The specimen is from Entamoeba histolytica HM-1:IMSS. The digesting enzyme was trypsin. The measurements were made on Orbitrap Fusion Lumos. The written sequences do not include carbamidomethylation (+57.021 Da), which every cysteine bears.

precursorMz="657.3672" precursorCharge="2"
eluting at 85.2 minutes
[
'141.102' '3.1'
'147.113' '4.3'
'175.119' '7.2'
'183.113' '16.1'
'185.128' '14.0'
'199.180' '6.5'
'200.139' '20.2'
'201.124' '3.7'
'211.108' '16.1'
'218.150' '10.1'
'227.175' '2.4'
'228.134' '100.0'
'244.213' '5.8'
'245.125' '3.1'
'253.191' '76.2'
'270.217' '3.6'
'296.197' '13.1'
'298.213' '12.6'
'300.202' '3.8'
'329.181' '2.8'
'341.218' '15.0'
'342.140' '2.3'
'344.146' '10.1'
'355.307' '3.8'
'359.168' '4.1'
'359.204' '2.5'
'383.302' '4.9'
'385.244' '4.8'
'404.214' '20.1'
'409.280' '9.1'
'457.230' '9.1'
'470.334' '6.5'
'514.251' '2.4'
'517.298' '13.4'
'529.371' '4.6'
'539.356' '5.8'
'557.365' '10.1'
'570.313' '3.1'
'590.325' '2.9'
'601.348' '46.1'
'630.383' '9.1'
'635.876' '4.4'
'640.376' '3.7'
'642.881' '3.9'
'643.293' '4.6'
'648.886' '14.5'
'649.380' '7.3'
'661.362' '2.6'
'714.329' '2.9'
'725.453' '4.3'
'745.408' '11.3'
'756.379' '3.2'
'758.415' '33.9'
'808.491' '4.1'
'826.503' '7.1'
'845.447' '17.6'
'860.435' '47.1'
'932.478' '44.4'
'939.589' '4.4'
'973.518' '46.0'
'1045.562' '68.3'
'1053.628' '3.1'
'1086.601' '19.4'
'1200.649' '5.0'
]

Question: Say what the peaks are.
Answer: y1 +K 147.113, y2 +A 218.150, y4 +GE 404.214, y5 +L 517.298, y6 +I 630.383, y7 +D 745.408, y8 +D 860.435, y9 +I 973.518, y10 +I 1086.601, y11 +N 1200.649, b2 +LN 228.134, b3 +I 341.218, y2-NH3 201.124, y3-H2O 329.181, b2-NH3 211.108, a2 200.139, internal IDD 344.146, internal IIDD 457.230

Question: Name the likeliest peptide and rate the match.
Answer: LNIIDDILGEAK, confident, 99%

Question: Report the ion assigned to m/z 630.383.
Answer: m/z 630.383 is assigned as y6, that is, the last 6 residues (ILGEAK), charge 1+.

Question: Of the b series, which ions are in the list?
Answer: b2 and b3.